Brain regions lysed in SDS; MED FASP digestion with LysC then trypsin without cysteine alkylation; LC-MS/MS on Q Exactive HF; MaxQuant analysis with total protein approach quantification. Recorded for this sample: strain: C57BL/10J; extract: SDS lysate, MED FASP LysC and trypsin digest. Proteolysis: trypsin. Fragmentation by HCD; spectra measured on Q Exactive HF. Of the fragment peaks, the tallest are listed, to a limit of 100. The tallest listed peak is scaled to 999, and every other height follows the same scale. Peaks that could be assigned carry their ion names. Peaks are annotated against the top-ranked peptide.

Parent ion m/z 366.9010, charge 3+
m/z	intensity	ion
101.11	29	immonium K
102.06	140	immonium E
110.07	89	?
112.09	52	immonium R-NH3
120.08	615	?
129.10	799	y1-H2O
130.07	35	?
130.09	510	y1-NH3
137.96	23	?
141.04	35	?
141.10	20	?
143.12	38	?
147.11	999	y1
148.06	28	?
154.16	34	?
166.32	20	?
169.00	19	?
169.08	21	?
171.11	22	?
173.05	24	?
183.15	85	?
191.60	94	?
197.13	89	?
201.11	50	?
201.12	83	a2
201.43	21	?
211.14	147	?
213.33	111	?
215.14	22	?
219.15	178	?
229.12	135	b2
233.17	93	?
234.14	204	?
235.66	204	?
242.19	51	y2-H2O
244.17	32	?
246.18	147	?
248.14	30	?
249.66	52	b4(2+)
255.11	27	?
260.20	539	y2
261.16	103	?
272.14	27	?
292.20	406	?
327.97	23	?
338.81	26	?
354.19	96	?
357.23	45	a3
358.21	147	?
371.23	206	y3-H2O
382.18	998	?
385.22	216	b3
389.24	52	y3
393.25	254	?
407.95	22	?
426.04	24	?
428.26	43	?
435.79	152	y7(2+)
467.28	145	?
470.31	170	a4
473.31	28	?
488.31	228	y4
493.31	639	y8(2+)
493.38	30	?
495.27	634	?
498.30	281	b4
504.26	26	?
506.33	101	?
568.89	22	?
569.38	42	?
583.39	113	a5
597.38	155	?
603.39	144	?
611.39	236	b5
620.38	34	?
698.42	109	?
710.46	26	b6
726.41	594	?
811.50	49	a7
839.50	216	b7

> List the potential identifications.
IDRLIVELK
ID confidence: high
Next best: n/a

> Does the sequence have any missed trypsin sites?
1 missed, following R3.

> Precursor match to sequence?
A theoretical m/z of 366.9009 puts the error at +0.3 ppm.

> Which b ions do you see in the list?
b2, b3, b4, b5, b6 and b7.